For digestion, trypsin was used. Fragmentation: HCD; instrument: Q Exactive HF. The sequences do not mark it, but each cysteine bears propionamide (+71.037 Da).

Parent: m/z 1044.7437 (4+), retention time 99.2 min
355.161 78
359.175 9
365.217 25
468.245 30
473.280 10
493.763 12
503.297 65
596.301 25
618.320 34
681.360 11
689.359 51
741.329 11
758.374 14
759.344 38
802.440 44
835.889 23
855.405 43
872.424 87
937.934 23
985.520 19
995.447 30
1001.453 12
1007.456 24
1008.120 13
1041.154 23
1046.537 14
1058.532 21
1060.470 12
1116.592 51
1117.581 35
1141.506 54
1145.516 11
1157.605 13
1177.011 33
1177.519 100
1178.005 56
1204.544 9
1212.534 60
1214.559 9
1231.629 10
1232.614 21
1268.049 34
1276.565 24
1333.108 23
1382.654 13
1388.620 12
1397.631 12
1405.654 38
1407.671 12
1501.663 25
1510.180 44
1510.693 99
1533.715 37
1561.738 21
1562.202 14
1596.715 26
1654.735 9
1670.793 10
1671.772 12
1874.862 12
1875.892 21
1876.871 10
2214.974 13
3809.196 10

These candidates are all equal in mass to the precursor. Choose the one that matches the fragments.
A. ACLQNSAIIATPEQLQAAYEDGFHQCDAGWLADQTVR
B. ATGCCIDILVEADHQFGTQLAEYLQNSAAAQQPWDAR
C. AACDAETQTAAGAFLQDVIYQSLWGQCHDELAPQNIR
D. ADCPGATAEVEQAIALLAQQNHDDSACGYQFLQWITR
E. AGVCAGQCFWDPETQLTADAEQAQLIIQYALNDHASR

A = ACLQNSAIIATPEQLQAAYEDGFHQCDAGWLADQTVR.

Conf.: confident
Annotated peaks: internal-PEQ = 355.161, b3 = 359.175, internal-PEQL = 468.245, y4 = 503.297, internal-PEQLQ = 596.301, y5 = 618.320, y6 = 689.359, b7-H2O = 741.329, b7 = 759.344, y7 = 802.440, y14^2+ = 835.889, b8-NH3 = 855.405, b8 = 872.424, y16^2+ = 937.934, b9 = 985.520, y17^2+ = 995.447, y10 = 1116.592, y19^2+ = 1141.506, b11 = 1157.605, y20^2+ = 1177.011, y21^2+ = 1212.534, y22-NH3^2+ = 1268.049, y22^2+ = 1276.565, y23^2+ = 1333.108, y12-NH3 = 1388.620, y12 = 1405.654, y26-NH3^2+ = 1501.663, y26^2+ = 1510.180, y26^2+ isotope = 1510.693, y13 = 1533.715, y14 = 1670.793, y16 = 1874.862